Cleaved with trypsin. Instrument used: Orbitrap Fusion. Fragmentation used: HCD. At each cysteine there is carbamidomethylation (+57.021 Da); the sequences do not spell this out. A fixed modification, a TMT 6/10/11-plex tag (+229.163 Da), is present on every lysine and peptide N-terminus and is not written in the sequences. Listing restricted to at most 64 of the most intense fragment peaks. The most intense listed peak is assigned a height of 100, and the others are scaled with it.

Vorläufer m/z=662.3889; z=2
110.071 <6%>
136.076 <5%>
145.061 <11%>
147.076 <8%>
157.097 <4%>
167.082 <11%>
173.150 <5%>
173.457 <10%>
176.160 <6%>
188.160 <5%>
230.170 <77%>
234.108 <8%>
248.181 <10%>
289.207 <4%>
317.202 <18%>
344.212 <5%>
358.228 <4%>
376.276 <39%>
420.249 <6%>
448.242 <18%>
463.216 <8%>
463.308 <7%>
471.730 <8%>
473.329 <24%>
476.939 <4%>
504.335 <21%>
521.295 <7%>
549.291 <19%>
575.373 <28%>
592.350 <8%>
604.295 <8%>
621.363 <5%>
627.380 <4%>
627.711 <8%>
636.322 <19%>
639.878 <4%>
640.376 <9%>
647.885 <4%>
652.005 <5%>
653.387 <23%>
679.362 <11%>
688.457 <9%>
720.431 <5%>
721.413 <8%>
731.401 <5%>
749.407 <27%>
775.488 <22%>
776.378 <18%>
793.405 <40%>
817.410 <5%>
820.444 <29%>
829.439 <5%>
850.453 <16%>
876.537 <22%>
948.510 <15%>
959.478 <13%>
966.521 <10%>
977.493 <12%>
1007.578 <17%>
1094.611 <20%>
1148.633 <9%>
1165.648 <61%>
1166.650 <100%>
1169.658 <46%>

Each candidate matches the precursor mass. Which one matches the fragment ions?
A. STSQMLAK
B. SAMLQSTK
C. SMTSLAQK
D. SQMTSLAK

Answer: C

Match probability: 99%
Annotation: 376.276: y1, 504.335: y2, 575.373: y3, 688.457: y4, 775.488: y5, 876.537: y6, 1007.578: y7, 317.202: b1, 448.242: b2, 549.291: b3, 636.322: b4, 749.407: b5, 820.444: b6, 948.510: b7, 731.401: b5-H2O, 289.207: a1, 420.249: a2, 521.295: a3, 721.413: a5, 653.387: parent-H2O(2+), 230.170: cleaved tag